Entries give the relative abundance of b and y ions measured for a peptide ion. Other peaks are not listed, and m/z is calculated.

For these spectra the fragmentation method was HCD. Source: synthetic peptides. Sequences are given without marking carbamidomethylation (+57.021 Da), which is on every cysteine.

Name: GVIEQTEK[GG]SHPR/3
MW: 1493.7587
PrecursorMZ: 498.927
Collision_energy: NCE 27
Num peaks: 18
157.097 13 b2
175.119 2 y1
270.181 8 b3
272.172 21 y2
369.704 3 y5++
399.224 2 b4
409.231 6 y3
434.225 3 y6++
484.749 19 y7++
496.263 9 y4
548.778 33 y8++
613.300 78 y9++
660.831 6 b11++
669.842 100 y10++
738.401 5 y5
867.443 3 y6
968.491 6 y7
1096.549 2 y8

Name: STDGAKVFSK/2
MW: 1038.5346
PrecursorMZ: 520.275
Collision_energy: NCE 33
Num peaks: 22
147.113 34 y1
189.087 47 b2
234.145 34 y2
304.114 5 b3
304.692 3 y5++
340.211 2 y6++
361.135 6 b4
368.721 31 y7++
381.213 29 y3
426.235 45 y8++
432.173 8 b5
476.759 45 y9++
480.282 27 y4
560.267 5 b6
608.377 23 y5
659.336 18 b7
679.414 12 y6
736.435 59 y7
806.404 13 b8
851.462 100 y8
893.436 7 b9
952.510 4 y9

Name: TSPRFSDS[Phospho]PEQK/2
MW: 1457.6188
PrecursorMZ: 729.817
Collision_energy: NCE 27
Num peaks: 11
147.113 29 y1
189.087 8 b2
275.171 44 y2
442.241 13 b4
501.267 100 y4
635.777 49 y10++
668.265 42 y5
791.368 67 b7
958.367 14 b8
1184.462 32 b10
1312.521 23 b11

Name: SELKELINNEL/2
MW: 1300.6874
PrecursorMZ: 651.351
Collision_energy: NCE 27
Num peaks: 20
132.102 16 y1
217.082 64 b2
261.145 12 y2
330.166 12 b3
375.187 14 y3
458.261 7 b4
464.261 11 b8++
489.230 20 y4
521.282 36 b9++
585.804 48 b10++
587.304 24 b5
602.314 12 y5
700.388 63 b6
715.398 4 y6
813.472 100 b7
927.515 40 b8
972.536 12 y8
1041.557 35 b9
1085.620 20 y9
1170.600 13 b10

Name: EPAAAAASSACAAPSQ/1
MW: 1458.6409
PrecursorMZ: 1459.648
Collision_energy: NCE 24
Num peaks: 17
331.161 7 y3
402.198 3 y4
582.288 5 b7
633.266 6 y6
669.320 5 b8
704.303 2 y7
756.352 2 b9
827.389 7 b10
878.367 7 y9
949.404 9 y10
987.420 9 b11
1020.441 5 y11
1058.457 21 b12
1091.479 2 y12
1129.494 100 b13
1162.516 2 y13
1313.579 5 b15

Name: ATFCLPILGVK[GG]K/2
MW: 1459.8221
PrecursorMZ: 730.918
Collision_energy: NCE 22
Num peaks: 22
147.113 4 y1
173.092 2 b2
320.160 1 b3
389.251 6 y2
480.191 11 b4
488.319 2 y3
545.341 18 y4
571.342 7 y9++
593.275 23 b5
644.876 32 y10++
658.425 8 y5
695.400 5 y11++
771.509 2 y6
803.412 4 b7
868.561 100 y7
916.496 7 b8
973.518 1 b9
981.646 16 y8
1072.586 2 b10
1141.676 12 y9
1288.745 3 y10
1314.724 5 b11

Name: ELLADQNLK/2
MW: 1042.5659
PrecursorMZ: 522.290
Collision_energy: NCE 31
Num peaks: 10
147.113 5 y1
243.134 30 b2
260.197 5 y2
356.218 3 b3
374.240 8 y3
401.227 6 y7++
502.298 15 y4
617.325 58 y5
688.362 100 y6
801.446 58 y7